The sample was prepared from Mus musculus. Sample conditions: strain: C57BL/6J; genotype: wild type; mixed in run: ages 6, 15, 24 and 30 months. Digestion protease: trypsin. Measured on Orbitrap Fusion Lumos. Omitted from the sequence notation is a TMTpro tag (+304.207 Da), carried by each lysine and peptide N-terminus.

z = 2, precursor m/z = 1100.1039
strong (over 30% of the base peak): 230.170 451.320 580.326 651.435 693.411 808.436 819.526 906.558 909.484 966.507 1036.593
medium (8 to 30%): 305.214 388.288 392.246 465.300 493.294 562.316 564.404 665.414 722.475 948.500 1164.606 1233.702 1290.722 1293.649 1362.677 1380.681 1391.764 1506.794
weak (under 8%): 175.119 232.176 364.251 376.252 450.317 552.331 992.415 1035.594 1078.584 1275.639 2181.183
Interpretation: STSIDTGPTESPASLK
Assignment confidence: very strong, 99%
Elemental formula: C82[13C]14H161N19[15N]4O34
Theoretical neutral mass: 2198.1927 Da
Error: +0.2 ppm
Intensity explained: 85%
Backbone bonds with an ion: 14 of 15
From protein: Intersectin-1 (Itsn1, Q9Z0R4)
Taxon: Mus musculus
Precursor neutral mass: 2198.193 Da
Fragment annotation: 451.320 = y1, 564.404 = y2, 651.435 = y3, 722.475 = y4, 819.526 = y5, 906.558 = y6, 1035.594 = y7, 1233.702 = y9, 1290.722 = y10, 1391.764 = y11, 1506.794 = y12, 392.246 = b1, 493.294 = b2, 580.326 = b3, 693.411 = b4, 808.436 = b5, 909.484 = b6, 966.507 = b7, 1164.606 = b9, 1293.649 = b10, 1380.681 = b11, 562.316 = b3-H2O, 948.500 = b7-H2O, 1275.639 = b10-H2O, 1362.677 = b11-H2O, 364.251 = a1, 465.300 = a2, 552.331 = a3, 665.414 = a4, 305.214 = cleaved tag